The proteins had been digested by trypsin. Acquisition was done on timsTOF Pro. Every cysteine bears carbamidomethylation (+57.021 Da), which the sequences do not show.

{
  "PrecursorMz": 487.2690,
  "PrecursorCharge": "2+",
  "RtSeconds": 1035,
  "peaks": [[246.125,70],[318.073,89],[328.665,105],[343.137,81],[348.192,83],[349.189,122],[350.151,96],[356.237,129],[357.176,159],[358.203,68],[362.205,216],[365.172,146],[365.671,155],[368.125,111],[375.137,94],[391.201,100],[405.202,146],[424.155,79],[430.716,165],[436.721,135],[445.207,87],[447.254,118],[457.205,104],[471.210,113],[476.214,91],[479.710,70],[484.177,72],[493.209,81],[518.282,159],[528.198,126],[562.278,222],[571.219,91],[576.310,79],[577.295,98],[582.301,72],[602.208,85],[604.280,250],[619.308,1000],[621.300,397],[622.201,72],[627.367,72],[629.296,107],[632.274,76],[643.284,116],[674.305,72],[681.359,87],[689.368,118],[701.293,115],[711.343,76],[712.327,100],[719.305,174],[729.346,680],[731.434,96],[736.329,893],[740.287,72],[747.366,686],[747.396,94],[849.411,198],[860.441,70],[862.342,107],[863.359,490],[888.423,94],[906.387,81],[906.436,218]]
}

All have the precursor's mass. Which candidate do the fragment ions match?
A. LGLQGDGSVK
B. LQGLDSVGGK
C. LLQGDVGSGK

Result: C, LLQGDVGSGK. For the b and y ions, the match counts are 2 for A, 3 for B and 6 for C.

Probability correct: 0.99
Fragment ions: 348.192 y4, 447.254 y5, 562.278 y6, 619.308 y7, 747.366 y8, 860.441 y9, 729.346 y8-H2O, 365.671 y8-NH3++